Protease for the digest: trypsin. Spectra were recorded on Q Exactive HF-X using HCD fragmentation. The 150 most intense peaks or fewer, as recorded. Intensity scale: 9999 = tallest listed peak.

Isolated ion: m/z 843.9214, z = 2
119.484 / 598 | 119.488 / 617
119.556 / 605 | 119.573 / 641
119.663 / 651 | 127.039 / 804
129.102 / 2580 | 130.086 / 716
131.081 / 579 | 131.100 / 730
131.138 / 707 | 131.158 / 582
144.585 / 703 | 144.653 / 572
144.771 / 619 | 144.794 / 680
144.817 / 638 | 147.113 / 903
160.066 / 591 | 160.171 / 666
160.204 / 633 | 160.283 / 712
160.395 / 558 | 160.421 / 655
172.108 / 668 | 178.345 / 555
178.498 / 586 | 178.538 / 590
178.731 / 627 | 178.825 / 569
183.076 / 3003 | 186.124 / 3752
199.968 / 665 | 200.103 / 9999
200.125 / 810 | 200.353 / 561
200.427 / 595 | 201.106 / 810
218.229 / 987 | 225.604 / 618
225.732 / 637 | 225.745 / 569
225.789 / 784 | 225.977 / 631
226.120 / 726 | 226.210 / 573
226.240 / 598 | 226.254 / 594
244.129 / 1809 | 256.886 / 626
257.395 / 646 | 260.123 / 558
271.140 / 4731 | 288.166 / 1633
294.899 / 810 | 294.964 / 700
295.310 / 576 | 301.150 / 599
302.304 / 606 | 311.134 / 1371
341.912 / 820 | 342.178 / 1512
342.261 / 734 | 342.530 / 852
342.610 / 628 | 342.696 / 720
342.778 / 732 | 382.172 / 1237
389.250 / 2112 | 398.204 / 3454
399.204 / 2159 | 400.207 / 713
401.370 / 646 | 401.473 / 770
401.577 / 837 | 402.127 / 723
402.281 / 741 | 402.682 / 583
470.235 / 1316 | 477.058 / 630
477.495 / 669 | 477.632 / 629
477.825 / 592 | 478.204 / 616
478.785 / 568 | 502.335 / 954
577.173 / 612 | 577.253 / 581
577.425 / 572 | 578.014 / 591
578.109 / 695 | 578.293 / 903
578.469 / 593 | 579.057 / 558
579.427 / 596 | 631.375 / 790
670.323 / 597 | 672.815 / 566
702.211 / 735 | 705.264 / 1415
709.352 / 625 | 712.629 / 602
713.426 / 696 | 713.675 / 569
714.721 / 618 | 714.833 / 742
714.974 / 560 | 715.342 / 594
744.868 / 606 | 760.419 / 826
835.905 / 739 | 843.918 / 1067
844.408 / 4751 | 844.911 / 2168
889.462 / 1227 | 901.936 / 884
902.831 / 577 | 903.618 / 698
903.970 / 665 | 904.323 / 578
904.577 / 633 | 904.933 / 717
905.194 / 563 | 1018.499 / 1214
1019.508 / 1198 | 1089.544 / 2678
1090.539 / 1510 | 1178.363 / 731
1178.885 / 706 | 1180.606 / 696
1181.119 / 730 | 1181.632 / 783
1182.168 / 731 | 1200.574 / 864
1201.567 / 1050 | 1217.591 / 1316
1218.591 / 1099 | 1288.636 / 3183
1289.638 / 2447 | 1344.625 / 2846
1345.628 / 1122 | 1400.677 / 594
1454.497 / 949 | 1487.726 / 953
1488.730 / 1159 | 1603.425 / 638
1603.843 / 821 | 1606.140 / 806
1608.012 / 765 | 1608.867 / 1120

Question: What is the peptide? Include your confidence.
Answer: AQAQAQAEEEELK[+114.0429]K (0.99)

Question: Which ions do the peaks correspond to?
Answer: 129.102 y(1)-H2O+, 130.086 y(1)-NH3+, 147.113 y(1)+, 172.108 a(2)+, 183.076 b(2)-NH3+, 200.103 b(2)+, 271.140 b(3)+, 382.172 b(4)-NH3+, 389.250 y(2)+, 470.235 b(5)+, 502.335 y(3)+, 631.375 y(4)+, 760.419 y(5)+, 843.918 precursor++, 889.462 y(6)+, 1018.499 y(7)+, 1019.508 y(7)+ M+1, 1089.544 y(8)+, 1090.539 y(8)+ M+1, 1200.574 y(9)-NH3+, 1201.567 y(9)-NH3+ M+1, 1217.591 y(9)+, 1218.591 y(9)+ M+1, 1288.636 y(10)+, 1289.638 y(10)+ M+1, 1487.726 y(12)+, 1488.730 y(12)+ M+1